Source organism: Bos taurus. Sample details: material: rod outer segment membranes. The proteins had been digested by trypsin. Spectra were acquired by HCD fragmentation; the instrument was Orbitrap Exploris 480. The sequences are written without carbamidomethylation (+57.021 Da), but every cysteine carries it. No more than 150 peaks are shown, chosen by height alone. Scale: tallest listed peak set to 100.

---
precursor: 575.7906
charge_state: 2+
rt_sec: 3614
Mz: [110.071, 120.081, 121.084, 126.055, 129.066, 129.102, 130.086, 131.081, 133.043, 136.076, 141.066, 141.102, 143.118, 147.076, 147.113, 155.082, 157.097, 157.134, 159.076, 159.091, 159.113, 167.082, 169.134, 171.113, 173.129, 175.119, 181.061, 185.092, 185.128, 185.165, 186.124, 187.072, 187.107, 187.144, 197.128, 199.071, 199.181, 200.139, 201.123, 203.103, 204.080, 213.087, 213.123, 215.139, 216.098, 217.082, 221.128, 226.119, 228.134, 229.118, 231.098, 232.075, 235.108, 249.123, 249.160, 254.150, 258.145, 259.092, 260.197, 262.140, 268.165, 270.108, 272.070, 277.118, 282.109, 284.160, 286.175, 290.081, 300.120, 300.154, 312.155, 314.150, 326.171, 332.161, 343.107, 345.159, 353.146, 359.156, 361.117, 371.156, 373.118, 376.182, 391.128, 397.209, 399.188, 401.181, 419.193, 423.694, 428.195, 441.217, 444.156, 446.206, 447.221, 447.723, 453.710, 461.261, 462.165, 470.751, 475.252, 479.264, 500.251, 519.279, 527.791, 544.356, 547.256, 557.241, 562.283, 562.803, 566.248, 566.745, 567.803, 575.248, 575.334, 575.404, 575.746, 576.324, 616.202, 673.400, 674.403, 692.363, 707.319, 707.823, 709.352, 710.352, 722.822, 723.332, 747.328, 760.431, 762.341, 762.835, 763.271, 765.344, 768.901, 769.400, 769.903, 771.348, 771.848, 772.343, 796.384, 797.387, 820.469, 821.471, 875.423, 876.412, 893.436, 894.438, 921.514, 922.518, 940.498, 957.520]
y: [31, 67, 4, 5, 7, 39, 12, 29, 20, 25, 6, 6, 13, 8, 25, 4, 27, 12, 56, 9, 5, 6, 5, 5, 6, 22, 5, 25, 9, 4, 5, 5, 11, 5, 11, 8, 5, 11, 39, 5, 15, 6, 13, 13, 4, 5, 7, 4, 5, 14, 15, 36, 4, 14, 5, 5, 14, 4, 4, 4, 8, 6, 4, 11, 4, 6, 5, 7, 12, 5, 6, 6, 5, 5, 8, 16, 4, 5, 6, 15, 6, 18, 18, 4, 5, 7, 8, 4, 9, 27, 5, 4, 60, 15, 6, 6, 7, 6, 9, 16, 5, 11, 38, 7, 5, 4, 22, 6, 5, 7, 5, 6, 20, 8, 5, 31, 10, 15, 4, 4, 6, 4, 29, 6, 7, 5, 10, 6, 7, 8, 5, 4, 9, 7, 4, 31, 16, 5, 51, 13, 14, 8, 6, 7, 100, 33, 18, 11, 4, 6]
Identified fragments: 147.11 y1 +K, 262.14 y2 +D, 376.18 y3 +N, 475.25 y4 +V, 562.28 y5 +S, 709.35 y6 +F, 796.38 y7 +S, 893.44 y8 +P, 447.22 y8^2, 159.08 b2 +SA, 258.15 b3 +V, 129.10 y1-18, 130.09 y1-17, 359.16 y3-17, 875.42 y8-18, 876.41 y8-17, 141.07 b2-18, 131.08 a2, 268.17 int(AVP), 284.16 int(VPS), 314.15 int(PSF-18), 332.16 int(PSF), 419.19 int(PSFS), 120.08 immonium F, 121.08 immonium F 13C, 447.72 y8^2 13C, 710.35 y6 13C, 797.39 y7 13C, 894.44 y8 13C
Leading candidate: SAVPSFSVNDK (confident, 99%)
PTMs: none
Calculated monoisotopic mass: 1149.5666 Da
Error: +0.0 ppm
Share of listed intensity explained: 36%
Bonds covered: 9 of 10
Protein: Bardet-Biedl syndrome 7 protein homolog (BBS7, F1MB52)
Protein positions: 374-384
Species: Bos taurus